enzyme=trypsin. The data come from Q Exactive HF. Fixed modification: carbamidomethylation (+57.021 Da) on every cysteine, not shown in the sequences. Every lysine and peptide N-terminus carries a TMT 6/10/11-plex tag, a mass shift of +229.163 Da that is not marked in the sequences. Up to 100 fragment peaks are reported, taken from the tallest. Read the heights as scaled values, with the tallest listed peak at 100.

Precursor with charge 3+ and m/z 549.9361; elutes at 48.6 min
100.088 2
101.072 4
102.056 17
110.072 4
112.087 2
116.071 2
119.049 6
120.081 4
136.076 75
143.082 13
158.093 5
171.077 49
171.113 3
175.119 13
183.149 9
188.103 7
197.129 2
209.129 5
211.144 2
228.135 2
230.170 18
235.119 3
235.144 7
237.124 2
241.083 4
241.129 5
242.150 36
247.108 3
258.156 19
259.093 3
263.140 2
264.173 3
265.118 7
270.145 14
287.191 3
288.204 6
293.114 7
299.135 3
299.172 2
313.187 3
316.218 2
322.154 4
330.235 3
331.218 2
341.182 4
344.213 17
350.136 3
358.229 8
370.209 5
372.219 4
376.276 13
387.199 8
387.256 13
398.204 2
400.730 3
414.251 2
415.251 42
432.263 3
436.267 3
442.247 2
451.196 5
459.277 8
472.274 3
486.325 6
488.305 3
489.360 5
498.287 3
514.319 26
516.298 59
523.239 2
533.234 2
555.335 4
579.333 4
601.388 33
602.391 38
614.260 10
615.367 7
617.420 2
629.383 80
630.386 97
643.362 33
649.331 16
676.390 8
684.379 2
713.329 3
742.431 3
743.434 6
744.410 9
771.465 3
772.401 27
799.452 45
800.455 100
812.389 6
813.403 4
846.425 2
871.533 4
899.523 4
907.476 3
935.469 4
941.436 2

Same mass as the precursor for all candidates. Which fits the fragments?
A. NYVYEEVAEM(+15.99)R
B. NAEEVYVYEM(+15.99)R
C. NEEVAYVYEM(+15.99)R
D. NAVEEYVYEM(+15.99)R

It is D, NAVEEYVYEM(+15.99)R. Ion matches (b and y): 4 for A, 9 for B, 8 for C and 11 for D.

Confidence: very strong
Marked peaks: 136.076 = imm(Y), 415.251 = b2, 643.362 = b4, 772.401 = b5, 514.319 = b3, 258.156 = y2-CH4SO, 230.170 = whole tag, 102.056 = imm(E), 344.213 = b1, 649.331 = y5-CH4SO, 387.256 = a2, 175.119 = y1, 614.260 = y4, 744.410 = a5, 387.199 = y3-CH4SO, 615.367 = a4, 812.389 = y6-CH4SO, 486.325 = a3, 158.093 = y1-NH3, 451.196 = y3, 322.154 = y2, 935.469 = b6, 713.329 = y5, 907.476 = a6, 112.087 = imm(R-NH3), 316.218 = a1, 941.436 = y7-CH4SO